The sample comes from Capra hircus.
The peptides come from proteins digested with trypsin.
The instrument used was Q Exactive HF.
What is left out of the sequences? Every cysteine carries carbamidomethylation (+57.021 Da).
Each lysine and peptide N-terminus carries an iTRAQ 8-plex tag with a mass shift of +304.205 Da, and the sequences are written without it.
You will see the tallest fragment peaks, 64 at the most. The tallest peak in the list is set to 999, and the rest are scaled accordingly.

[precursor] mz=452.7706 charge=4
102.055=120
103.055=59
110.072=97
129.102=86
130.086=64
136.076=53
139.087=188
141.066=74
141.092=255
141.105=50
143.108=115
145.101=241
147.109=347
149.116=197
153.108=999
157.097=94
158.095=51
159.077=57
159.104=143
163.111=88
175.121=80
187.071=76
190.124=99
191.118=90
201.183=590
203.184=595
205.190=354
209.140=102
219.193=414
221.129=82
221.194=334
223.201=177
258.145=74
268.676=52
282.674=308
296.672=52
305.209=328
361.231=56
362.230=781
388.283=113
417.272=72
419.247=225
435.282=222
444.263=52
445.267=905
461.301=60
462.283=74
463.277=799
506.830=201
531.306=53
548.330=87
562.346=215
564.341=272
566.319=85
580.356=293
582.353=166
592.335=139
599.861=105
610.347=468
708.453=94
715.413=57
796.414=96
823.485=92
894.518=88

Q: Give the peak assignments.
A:
y2	580.356
y3^2+	506.830
y4^2+	564.341
y5^2+	599.861
b1	362.230
b2	463.277
b3	610.347
b5	796.414
y2-H2O	562.346
y7-NH3^2+	715.413
b2-H2O	445.267
b3-H2O	592.335
a2	435.282
a3	582.353
E immonium	102.055
intact tag	305.209

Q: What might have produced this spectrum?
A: GTFADKEK (high)

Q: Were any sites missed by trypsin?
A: 1; cleavage was missed after K6.

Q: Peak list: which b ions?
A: b1, b2, b3 and b5.

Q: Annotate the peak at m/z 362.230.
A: At m/z 362.230: b1, corresponding to the first residue (G), charge 1+.